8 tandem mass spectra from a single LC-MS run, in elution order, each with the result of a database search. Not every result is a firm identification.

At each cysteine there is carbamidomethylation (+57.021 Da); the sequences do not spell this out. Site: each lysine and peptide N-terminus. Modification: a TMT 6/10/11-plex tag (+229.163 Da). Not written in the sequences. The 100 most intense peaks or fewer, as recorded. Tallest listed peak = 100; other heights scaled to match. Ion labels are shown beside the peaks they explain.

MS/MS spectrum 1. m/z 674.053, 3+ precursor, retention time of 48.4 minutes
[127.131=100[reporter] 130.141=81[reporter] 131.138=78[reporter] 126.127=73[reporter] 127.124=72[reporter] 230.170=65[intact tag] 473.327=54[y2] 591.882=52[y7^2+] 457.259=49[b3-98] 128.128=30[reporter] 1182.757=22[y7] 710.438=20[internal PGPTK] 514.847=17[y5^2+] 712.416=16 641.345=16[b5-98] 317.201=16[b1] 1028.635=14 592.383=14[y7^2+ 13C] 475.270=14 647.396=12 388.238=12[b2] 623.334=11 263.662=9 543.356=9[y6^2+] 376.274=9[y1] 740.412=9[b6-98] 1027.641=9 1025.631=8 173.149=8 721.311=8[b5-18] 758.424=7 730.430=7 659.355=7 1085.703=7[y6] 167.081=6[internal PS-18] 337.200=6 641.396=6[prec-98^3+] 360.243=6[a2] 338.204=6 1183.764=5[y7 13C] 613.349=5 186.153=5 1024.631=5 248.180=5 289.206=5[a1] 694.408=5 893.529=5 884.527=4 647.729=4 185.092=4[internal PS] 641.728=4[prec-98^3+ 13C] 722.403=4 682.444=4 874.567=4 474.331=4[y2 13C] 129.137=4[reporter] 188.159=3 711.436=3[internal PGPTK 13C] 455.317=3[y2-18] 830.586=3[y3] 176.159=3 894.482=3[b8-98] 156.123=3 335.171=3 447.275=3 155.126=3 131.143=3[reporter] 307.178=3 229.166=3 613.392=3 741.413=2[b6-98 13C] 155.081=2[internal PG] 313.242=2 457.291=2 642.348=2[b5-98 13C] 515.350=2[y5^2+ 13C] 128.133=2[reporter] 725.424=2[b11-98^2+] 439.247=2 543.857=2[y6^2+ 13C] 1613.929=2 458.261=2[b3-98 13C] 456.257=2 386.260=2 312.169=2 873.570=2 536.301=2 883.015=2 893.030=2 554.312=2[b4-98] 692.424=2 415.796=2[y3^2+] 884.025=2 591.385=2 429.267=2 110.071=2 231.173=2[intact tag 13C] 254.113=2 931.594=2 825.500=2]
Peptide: SAS[Phospho]PSVPGPTKPK - fairly high
Protein match: Histone-lysine N-methyltransferase 2A (KMT2A, Q03164); Residues the ladder does not order: S3-V6, P9-T10

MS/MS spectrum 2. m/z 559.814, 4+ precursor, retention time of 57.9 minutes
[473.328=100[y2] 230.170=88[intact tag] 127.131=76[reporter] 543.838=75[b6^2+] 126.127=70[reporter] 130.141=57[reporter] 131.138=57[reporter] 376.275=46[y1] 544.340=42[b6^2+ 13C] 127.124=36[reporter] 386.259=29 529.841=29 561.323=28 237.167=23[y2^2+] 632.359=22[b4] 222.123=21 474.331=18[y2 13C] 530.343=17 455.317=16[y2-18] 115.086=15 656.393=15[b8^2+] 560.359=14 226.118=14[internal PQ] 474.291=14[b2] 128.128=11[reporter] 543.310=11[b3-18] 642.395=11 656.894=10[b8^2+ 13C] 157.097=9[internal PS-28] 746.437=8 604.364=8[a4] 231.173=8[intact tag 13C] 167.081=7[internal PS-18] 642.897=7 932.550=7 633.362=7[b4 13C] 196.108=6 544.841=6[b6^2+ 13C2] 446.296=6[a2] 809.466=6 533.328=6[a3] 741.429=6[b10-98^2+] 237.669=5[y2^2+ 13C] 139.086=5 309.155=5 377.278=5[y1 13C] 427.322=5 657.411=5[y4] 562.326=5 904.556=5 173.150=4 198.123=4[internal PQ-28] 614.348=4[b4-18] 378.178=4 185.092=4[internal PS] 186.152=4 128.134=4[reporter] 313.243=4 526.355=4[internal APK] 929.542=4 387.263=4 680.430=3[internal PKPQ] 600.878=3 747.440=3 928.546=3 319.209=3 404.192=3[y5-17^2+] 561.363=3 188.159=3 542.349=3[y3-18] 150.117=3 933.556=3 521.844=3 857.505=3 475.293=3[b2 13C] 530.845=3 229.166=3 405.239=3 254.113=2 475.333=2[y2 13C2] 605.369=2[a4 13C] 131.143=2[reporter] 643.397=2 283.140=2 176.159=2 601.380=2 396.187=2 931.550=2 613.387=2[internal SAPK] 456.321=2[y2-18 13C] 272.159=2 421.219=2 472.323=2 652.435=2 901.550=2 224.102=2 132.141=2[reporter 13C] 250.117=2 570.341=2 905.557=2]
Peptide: PFSAPKPQTS[Phospho]PSPK - fairly high; else PFSAPKPQT[Phospho]SPSPK - very low
The site of the modification is ambiguous.
Protein match: Adenylyl cyclase-associated protein 1 (CAP1, Q01518); Residues the ladder does not order: P1-F2, S3-A4, P5-K6, P7-Q8, T9-S10, P11-S12

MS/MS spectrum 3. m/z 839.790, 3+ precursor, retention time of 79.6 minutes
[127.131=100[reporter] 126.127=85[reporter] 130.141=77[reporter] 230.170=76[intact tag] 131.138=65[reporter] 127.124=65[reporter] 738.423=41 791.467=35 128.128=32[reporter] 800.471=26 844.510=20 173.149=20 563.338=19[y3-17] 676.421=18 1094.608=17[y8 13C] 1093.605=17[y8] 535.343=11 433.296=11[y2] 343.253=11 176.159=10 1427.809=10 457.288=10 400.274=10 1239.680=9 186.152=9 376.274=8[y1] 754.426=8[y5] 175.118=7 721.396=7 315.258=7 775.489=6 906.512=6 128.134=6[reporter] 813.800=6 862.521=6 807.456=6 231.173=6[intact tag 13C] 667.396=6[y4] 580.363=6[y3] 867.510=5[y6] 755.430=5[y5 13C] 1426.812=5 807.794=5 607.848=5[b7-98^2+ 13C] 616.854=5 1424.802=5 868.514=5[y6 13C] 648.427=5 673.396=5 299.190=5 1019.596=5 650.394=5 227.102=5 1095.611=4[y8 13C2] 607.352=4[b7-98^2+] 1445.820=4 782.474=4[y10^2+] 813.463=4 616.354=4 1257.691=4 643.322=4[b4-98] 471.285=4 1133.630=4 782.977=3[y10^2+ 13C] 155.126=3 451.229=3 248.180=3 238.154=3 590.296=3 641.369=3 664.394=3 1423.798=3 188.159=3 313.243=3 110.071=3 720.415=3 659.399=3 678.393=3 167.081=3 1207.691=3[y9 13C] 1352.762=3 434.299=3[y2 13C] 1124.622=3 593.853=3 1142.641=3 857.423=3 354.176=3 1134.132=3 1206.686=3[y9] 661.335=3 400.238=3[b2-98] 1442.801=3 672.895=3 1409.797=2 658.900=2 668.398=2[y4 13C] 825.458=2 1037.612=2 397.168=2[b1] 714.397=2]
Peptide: S[Phospho]TENVNKLPELSSFGK - medium; else ST[Phospho]ENVNKLPELSSFGK - very low
The site of the modification is ambiguous.
Protein match: Rho GTPase-activating protein 12 (ARHGAP12, Q8IWW6)

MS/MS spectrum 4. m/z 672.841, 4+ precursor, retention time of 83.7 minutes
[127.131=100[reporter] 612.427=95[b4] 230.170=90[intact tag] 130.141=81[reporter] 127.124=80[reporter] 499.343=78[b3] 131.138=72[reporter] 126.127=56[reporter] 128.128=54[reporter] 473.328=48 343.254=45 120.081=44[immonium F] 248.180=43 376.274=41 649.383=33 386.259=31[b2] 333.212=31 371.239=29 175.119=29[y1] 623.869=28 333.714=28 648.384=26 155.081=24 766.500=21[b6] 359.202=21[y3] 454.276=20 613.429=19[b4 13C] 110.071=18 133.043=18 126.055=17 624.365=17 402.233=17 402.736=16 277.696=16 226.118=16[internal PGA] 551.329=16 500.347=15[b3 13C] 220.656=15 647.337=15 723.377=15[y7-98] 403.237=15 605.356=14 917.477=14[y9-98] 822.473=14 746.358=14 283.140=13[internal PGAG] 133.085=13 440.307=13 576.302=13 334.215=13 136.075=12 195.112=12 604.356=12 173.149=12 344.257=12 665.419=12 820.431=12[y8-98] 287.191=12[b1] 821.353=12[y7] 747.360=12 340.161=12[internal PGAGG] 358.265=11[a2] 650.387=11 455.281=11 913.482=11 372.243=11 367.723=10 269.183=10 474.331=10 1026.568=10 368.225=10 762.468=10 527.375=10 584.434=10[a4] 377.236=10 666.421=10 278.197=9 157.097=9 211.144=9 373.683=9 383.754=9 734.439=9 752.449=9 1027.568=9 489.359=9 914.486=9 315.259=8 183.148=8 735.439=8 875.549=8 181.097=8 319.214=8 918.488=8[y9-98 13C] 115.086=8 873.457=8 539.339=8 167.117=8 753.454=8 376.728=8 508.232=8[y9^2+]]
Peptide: GVLLPGAGGAAGFGMTSPPPPTS[Phospho]PSR - medium; else GVLLPGAGGAAGFGMTSPPPPT[Phospho]SPSR - very low
The site of the modification is ambiguous.

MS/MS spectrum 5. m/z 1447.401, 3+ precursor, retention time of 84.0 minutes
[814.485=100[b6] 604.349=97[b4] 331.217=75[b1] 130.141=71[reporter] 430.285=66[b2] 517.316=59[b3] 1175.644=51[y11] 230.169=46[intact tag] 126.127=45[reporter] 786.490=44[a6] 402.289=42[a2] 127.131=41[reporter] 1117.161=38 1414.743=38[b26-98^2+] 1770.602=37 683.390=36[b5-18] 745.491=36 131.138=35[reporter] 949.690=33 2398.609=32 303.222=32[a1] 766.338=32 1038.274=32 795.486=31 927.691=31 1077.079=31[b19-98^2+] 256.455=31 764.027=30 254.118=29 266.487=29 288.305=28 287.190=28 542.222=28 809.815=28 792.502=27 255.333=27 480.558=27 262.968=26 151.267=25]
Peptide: TVSSPIPYT[Phospho]PSPSSSRPISPGLSYASHTVGFTPPTSLTR as its M+1 isotope - very low; else TVSSPIPYTPSPSSSRPISPGLSYASHTVGFT[Phospho]PPTSLTR as its M+1 isotope - very low; else TVSSPIPYTPSPSSSRPISPGLSYASHTVGFTPPTS[Phospho]LTR as its M+1 isotope - very low; else TVSSPIPYTPS[Phospho]PSSSRPISPGLSYASHTVGFTPPTSLTR as its M+1 isotope - very low
The site of the modification is ambiguous.

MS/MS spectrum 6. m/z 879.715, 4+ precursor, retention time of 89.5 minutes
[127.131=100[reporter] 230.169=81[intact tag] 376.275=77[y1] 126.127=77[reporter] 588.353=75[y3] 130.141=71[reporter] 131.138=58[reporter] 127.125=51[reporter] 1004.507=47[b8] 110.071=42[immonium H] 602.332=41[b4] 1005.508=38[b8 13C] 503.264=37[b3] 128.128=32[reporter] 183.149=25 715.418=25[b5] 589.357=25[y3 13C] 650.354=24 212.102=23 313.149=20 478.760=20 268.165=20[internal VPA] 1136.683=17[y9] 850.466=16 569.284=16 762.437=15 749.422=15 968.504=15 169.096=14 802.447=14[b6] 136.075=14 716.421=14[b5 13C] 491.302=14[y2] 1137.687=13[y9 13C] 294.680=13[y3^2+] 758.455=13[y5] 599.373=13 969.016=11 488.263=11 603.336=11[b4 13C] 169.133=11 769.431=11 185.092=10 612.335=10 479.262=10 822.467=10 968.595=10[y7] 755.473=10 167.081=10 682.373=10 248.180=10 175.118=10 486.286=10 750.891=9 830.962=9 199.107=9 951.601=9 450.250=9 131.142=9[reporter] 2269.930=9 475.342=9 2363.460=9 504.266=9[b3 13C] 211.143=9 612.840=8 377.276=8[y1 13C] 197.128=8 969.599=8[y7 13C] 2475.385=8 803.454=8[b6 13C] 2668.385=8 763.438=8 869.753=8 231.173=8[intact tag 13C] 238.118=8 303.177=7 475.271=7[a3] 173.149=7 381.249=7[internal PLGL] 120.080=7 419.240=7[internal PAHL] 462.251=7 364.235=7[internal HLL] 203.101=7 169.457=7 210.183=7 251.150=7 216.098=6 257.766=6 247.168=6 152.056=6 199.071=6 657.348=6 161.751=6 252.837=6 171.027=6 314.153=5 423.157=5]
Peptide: SGEVISSDPN[Deamidated]T[Phospho]PVPASPAHLLPAPLGLPDK - low; else SGEVISSDPNT[Phospho]PVPASPAHLLPAPLGLPDK as its M+1 isotope - very low; else SGEVISSDPNTPVPAS[Phospho]PAHLLPAPLGLPDK as its M+1 isotope - very low
Protein match: Chromodomain-helicase-DNA-binding protein 5 (CHD5, Q8TDI0)

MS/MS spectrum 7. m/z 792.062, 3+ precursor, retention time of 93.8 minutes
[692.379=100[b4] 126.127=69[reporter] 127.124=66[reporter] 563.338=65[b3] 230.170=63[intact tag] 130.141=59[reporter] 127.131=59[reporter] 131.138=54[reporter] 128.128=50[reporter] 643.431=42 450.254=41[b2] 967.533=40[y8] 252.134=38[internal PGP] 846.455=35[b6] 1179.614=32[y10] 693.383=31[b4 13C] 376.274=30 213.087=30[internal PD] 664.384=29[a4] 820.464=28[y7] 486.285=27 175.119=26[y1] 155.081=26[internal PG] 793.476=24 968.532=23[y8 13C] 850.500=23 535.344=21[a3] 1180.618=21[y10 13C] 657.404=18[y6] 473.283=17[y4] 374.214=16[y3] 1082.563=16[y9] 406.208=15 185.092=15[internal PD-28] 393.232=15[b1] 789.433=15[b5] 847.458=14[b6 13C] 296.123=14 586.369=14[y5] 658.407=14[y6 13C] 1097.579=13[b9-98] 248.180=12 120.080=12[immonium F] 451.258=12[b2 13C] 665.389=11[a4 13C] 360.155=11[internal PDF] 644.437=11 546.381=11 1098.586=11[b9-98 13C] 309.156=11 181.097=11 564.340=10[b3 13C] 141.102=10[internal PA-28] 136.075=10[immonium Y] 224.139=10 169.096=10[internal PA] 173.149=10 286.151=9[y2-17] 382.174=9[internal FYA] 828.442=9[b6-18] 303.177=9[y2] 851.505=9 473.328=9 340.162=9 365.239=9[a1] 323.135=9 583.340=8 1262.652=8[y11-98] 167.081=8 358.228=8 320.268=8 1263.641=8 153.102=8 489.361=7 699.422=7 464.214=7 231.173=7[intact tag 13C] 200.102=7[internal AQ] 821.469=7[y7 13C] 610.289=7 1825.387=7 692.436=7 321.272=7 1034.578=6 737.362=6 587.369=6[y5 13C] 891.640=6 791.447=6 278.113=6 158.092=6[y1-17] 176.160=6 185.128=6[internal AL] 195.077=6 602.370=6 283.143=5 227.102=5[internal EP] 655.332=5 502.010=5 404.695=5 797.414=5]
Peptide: YGLEPGPAT[Phospho]PDFYALVAQR - high
Protein match: Bcl-2-like protein 12 (BCL2L12, Q9HB09); Residues the ladder does not order: P7-T9

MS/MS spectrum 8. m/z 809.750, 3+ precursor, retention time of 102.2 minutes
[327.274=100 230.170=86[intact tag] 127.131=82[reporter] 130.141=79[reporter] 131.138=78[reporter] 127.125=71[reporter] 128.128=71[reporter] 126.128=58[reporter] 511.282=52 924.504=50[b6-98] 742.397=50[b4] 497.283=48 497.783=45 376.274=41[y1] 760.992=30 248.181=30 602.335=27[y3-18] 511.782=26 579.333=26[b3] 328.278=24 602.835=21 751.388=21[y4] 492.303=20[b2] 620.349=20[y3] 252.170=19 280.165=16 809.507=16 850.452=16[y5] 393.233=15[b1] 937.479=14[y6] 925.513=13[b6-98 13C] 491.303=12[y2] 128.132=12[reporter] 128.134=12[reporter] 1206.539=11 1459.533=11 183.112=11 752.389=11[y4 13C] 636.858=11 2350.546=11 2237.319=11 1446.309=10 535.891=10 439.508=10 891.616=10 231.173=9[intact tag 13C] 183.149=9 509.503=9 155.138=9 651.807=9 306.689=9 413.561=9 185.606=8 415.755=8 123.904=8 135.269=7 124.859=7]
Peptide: YVSYIS[Phospho]PLSAVSVMEDK as its M+1 isotope - high
Protein match: Probable JmjC domain-containing histone demethylation protein 2C (JMJD1C, Q15652); Residues the ladder does not order: I5-V11

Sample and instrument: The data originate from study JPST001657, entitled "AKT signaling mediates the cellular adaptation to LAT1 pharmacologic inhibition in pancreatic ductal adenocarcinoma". Source organism: Homo sapiens. Peptides were produced with trypsin as the protease. Data acquired on Q Exactive.